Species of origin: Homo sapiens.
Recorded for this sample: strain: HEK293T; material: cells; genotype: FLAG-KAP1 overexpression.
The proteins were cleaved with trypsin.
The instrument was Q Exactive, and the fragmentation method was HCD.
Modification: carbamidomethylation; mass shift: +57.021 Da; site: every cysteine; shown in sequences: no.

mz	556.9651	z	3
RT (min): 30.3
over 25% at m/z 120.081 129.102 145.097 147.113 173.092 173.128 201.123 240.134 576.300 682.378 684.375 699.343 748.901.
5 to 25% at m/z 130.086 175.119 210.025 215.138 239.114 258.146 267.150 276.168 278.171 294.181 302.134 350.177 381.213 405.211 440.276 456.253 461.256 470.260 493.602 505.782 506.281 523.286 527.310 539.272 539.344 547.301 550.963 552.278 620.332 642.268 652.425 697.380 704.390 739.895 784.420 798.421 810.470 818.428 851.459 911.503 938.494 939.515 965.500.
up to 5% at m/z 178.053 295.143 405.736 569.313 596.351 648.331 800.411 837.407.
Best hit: TAEKTSLSFKSDQVK
Confidence: 0.99
PTMs: none; Elemental formula: C72H121N19O26; Mass error: +0.3 ppm; Matched intensity: 62%; Backbone bonds with an ion: 10 of 14; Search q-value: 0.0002; Protein's organism: Homo sapiens; Measured neutral mass: 1667.873 Da; Stretches of unproven order: T5-L7, S11-D12, Q13-V14
What each peak is: y1 = 147.113, y5 = 576.300, y6 = 704.390, y7 = 851.459, y8 = 938.494, y11++ = 620.332, y12++ = 684.375, y13++ = 748.901, y14++ = 784.420, y14+++ = 523.286, b2 = 173.092, b3 = 302.134, b8 = 818.428, b9 = 965.500, b10++ = 547.301, b12++ = 648.331, y1-H2O = 129.102, y1-NH3 = 130.086, y13-H2O++ = 739.895, b8-H2O = 800.411, a2 = 145.097, precursor-H2O+++ = 550.963, internal SL-CO = 173.128, internal SL = 201.123, internal EK-H2O = 240.134, internal EK = 258.146, internal FK = 276.168, imm(F) = 120.081